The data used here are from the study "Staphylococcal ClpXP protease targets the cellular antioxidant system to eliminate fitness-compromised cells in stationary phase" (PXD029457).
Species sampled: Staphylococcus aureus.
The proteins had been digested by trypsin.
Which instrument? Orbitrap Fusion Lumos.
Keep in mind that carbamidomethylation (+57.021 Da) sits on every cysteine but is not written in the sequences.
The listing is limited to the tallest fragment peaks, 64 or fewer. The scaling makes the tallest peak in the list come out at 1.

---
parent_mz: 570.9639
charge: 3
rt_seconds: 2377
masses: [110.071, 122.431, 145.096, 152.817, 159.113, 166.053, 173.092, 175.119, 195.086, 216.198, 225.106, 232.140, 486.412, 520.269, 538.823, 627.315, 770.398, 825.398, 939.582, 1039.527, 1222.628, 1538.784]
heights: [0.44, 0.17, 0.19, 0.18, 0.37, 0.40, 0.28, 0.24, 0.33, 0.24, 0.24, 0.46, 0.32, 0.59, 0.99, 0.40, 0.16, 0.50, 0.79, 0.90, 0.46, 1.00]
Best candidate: ATSVVDVTLNHNLDGR, 90%
Modified residues: none
Calculated mass: 1709.8697 Da
Backbone bonds with an ion: 6 of 15
Source protein: Type VII secretion system accessory factor EsaA (esaA, Q99WU3)
Protein positions: 559-574
Species: Staphylococcus aureus
Residues whose order the peaks leave open: A1-T2, S3-V5, D6-V7, T8-L9, N10-D14
Fragment matches:
| m/z | ion |
|---|---|
| 1538.78 | y14 |
| 1039.53 | y9 |
| 520.27 | y9++ |
| 825.40 | y7 |
| 232.14 | y2 |
| 110.07 | imm(H) |
| 627.32 | y11++ |
| 173.09 | b2 |
| 175.12 | y1 |
| 145.10 | a2 |